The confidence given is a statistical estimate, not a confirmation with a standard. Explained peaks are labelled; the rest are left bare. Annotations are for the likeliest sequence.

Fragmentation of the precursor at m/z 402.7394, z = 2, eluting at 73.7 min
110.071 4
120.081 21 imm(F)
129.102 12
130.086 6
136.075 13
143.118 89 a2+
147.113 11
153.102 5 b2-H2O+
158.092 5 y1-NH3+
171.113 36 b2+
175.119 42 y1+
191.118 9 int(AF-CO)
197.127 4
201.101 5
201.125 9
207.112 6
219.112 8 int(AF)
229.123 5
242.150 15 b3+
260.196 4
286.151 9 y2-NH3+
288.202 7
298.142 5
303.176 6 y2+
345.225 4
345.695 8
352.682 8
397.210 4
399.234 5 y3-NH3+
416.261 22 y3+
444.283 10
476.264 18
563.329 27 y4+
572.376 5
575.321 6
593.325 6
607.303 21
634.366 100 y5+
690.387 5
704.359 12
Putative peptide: AVAFLQR
How sure: 0.80
Observed mass: 803.464 Da

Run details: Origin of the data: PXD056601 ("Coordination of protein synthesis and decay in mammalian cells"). Species of origin: Mus musculus. Protein cleavage by trypsin. Fragment spectra were generated by HCD and measured on Orbitrap Exploris 480.